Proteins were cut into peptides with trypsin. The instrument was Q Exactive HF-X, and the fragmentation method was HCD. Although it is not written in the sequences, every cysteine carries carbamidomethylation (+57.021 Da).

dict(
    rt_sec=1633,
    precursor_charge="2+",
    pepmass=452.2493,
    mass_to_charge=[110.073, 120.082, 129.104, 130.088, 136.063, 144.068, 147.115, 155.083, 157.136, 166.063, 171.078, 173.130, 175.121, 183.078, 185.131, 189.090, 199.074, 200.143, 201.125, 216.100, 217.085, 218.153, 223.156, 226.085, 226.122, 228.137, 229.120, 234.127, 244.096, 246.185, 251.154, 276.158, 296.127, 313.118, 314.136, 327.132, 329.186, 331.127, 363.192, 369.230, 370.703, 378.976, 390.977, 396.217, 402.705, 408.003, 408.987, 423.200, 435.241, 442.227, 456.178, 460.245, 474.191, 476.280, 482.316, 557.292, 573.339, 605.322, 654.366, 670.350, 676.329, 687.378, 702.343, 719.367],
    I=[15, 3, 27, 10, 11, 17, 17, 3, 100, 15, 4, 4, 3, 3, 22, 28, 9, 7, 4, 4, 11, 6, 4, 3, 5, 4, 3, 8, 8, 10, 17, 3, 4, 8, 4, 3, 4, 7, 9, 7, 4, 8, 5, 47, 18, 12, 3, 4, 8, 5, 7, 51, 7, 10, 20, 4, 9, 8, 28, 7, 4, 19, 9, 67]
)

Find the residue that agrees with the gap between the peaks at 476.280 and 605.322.
The step is 129.042; glutamate (E) has residue mass 129.043 and matches it.

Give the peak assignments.
129.104 y1-H2O, 130.088 y1-NH3, 147.115 y1, 157.136 a2, 185.131 b2, 246.185 y2, 474.191 NETE internal, 476.280 y4, 605.322 y5, 702.343 y6-NH3, 719.367 y6

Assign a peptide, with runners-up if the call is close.
AINETEVK
ID confidence: 99%
Probable second peptide in the scan: DTNLPSEK (2+), giving 217.085 b2, 276.158 y2, 331.127 b3, 363.192 y3, 460.245 y4, 687.378 y6